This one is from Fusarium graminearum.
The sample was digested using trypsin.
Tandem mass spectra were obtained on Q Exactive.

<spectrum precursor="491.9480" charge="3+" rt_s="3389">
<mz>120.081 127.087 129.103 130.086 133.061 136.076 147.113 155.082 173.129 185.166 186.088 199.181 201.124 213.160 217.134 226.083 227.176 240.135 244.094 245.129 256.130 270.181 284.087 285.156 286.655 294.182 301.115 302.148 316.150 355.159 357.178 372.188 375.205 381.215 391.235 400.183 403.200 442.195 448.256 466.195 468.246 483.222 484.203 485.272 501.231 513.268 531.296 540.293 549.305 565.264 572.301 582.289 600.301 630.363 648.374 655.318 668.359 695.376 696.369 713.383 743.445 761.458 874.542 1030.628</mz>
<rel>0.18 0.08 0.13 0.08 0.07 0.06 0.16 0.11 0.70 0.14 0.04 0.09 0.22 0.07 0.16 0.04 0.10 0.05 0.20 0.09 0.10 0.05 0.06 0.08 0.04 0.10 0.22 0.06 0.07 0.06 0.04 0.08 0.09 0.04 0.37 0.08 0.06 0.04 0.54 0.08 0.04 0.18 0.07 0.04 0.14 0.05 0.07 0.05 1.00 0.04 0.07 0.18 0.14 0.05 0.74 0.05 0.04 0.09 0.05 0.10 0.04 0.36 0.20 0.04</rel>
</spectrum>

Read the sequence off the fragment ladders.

Precursor m/z 491.9480, charge 3+, neutral mass 1472.822 Da.

y series | from C-terminus | start H2O + H+ (19.018):
y1 147.113: +128.095 = K
y2 294.182: +147.069 = F
y3 391.235: +97.053 = P
y4 448.256: +57.021 = G
y5 549.305: +101.049 = T
y6 648.374: +99.069 = V
y7 761.458: +113.084 = L/I
y8 874.542: +113.084 = L/I
y 1030.628: +156.086 = a gap, perhaps R, or G + V
The gap from the last y ion to the whole peptide (MH+) is 443.20, which corresponds to an unassigned stretch

b series, N-terminal end first, starting from the mass of a proton (1.007):
b2 201.124: +200.117 = a gap, perhaps L/I + S, or T + V
b3 316.150: +115.026 = D
b5 501.231: +185.081 = a gap, perhaps A + N, or G + Q
b6 600.301: +99.070 = V
b7 713.383: +113.082 = L/I

b 316.150 plus y 1030.628 differs from the neutral mass plus two protons by 128.06 = Q
b 501.231 plus y 1030.628 differs from the neutral mass plus two protons by 57.02 = G

Reading, N- to C-terminus: (200.117 Da)DQGVLLVTGPFK (unresolved stretches are given as masses). Any L could be I.

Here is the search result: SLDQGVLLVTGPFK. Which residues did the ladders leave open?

200.117 = SL (calculated 200.116)
Calculated mass 1472.824 Da; observed 1472.822 Da.

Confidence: 99%
Fragment assignments:
120.081,Imm-F
127.087,int. GP-28
129.103,y1-18
130.086,y1-17
147.113,y1
155.082,int. GP
173.129,a2
185.166,int. VL-28
186.088,int. QG
199.181,int. LL-28
201.124,b2
213.160,int. VL
217.134,int. PF-28
227.176,int. LL
244.094,int. DQ
245.129,int. PF
256.130,int. TGP
270.181,int. GVL
285.156,int. QGV
294.182,y2
301.115,int. DQG
302.148,int. GPF
316.150,b3
357.178,int. LDQ
391.235,y3
400.183,int. DQGV
403.200,int. TGPF
448.256,y4
483.222,b5-18
484.203,b5-17
501.231,b5
531.296,y5-18
549.305,y5
572.301,a6
582.289,b6-18
600.301,b6
630.363,y6-18
648.374,y6
695.376,b7-18
713.383,b7
743.445,y7-18
761.458,y7
874.542,y8
1030.628,y10